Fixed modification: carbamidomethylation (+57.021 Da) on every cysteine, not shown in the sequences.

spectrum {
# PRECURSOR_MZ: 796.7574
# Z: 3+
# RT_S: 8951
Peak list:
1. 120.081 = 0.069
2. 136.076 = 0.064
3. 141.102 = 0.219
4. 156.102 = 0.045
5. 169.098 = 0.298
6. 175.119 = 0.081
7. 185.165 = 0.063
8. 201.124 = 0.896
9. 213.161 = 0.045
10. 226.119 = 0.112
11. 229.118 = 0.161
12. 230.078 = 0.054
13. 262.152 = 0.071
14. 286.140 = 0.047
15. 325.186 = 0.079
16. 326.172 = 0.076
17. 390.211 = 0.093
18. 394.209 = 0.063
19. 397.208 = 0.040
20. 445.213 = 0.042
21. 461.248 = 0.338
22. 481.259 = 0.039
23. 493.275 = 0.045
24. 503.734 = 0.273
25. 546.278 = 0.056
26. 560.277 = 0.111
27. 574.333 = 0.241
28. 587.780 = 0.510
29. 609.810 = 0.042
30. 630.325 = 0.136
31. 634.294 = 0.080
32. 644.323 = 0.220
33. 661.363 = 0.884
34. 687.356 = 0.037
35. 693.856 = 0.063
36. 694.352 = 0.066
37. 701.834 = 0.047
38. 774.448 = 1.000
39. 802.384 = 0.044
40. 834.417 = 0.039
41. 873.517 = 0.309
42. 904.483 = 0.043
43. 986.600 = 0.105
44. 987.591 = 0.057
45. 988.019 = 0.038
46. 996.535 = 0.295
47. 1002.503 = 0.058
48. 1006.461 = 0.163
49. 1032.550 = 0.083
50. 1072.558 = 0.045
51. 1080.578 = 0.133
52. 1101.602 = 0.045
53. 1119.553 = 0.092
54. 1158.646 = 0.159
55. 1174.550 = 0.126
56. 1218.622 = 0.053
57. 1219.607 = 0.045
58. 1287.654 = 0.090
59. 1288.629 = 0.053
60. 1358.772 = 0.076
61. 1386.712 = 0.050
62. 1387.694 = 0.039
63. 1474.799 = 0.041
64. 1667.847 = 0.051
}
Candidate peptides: none found
Neutral mass: 2387.250 Da

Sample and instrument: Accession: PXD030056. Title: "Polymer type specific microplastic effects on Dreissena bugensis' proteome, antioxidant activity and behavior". The biological source of the sample is Dreissena rostriformis bugensis. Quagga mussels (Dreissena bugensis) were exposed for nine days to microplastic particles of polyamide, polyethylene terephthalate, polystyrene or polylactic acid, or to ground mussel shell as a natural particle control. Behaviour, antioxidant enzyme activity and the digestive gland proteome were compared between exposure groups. The sample was digested using trypsin. MS/MS acquired on Q Exactive HF-X.